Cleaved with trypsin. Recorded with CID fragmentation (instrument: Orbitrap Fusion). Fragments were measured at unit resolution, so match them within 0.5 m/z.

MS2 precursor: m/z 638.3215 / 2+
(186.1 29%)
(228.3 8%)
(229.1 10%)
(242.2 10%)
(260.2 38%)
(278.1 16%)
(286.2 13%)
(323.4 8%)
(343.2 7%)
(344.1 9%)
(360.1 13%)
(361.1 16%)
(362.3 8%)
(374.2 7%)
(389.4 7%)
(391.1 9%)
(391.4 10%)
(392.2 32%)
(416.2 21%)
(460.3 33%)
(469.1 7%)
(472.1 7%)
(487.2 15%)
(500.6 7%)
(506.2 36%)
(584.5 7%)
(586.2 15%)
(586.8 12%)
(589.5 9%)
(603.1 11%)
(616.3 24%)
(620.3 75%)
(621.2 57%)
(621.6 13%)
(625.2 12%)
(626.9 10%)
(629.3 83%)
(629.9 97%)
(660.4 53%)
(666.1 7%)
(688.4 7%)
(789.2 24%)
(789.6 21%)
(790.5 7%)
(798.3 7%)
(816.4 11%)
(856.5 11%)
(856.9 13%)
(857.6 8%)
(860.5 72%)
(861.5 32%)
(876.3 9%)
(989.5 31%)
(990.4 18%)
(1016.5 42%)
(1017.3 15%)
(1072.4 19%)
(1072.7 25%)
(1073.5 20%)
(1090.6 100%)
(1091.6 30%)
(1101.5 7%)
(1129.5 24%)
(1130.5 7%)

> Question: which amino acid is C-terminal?
K, lysine.

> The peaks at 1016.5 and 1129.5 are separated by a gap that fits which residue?
Observed 113.0, residue mass 113.1, matched to leucine or isoleucine (L/I).

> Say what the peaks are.
ion	m/z
y2 +LK	260.2
y3 +E	389.4
y4 +A	460.3
y5 +E	589.5
y6 +A	660.4
y8 +AE	860.5
y9 +E	989.5
y10 +T	1090.6
b2 +GK	186.1
b4 +TE	416.2
b5 +A	487.2
b6 +E	616.3
b7^2+ +A	344.1
b8 +E	816.4
b10 +AE	1016.5
b11 +L	1129.5
y2-H2O	242.2
b5-H2O	469.1
b8-H2O	798.3
a11	1101.5
p-H2O^2+	629.3
y8 M+1	861.5
y9 M+1	990.4
b10 M+1	1017.3
y10 M+1	1091.6
b11 M+1	1130.5

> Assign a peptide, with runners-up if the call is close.
GKTEAEAEAELK
How sure: near certain
Not ruled out: -

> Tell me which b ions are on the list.
b2, b4, b5, b6, b7, b8, b10 and b11.

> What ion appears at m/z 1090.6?
m/z 1090.6 corresponds to y10, i.e. the last 10 residues (TEAEAEAELK), charge 1+.